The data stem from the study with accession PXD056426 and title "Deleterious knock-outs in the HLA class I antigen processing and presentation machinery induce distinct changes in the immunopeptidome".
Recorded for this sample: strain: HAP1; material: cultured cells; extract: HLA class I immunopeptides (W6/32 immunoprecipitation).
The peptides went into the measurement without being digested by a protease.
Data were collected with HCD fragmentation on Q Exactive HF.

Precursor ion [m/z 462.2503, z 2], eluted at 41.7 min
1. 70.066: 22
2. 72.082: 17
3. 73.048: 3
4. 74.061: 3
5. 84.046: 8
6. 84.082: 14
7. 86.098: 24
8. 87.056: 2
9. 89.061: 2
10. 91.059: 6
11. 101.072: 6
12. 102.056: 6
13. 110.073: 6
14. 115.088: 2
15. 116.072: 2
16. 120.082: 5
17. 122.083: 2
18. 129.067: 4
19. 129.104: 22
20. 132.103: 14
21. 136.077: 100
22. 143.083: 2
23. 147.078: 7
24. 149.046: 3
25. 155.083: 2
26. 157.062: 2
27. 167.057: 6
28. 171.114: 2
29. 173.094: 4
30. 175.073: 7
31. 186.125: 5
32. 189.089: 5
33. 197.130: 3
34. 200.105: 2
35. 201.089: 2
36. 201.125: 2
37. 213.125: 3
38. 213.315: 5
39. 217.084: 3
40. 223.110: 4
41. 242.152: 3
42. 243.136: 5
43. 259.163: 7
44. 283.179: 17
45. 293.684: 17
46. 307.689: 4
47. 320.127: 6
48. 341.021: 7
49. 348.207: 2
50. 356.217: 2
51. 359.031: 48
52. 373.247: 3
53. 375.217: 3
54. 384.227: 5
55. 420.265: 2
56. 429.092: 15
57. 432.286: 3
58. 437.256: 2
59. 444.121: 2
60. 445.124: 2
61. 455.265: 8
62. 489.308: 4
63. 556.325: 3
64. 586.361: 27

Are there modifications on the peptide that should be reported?
Negative.

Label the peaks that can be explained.
132.10 y1 +L, 432.29 y4 +KTA, 489.31 y5 +G, 586.36 y6 +P, 293.68 y6++, 375.22 y7++ +Y, 175.07 b2 +SS, 157.06 b2-H2O, 320.13 b3-H2O, 147.08 a2, 155.08 int(PG), 173.09 int(TA), 186.13 int(GK), 283.18 int(PGK), 384.23 int(PGKT), 455.27 int(PGKTA), 70.07 immonium P, 74.06 immonium T, 84.08 immonium K-NH3, 86.10 immonium L/I, 136.08 immonium Y

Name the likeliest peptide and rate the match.
SSYPGKTAL
Certainty: confident

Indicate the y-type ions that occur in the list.
y1, y4, y5, y6 and y7.

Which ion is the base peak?
The signal at m/z 136.077 is annotated immonium Y: the immonium ion of tyrosine.

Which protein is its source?
Leucine-rich repeat serine/threonine-protein kinase 1 (LRRK1, Q38SD2), residues 248 to 256.